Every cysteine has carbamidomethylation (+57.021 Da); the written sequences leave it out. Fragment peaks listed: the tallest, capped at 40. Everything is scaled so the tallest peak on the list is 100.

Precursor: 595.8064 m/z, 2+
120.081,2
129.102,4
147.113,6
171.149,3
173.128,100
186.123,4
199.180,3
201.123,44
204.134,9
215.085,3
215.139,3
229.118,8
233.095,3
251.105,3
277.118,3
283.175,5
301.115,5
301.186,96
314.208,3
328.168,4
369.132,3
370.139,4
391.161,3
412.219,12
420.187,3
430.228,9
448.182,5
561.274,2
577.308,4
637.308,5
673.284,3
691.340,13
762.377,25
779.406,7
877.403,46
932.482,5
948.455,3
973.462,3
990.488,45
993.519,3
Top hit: SLLDANFEPGK (0.99)
Modified residues: none | Mass error: +0.3 ppm
Interpreted peaks: 147.11 y1; 204.13 y2; 301.19 y3; 430.23 y4; 691.34 y6; 762.38 y7; 877.40 y8; 990.49 y9; 201.12 b2; 314.21 b3; 129.10 y1-H2O; 186.12 y2-H2O; 283.18 y3-H2O; 412.22 y4-H2O; 973.46 y9-NH3; 173.13 a2; 229.12 LD internal; 277.12 FE internal; 301.12 DAN internal; 391.16 NFE internal; 448.18 DANF internal; 120.08 imm F

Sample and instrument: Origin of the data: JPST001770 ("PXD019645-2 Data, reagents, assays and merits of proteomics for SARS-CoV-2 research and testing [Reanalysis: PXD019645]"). Enzymatic digestion was performed using trypsin. The peptides were measured on Orbitrap Fusion Lumos.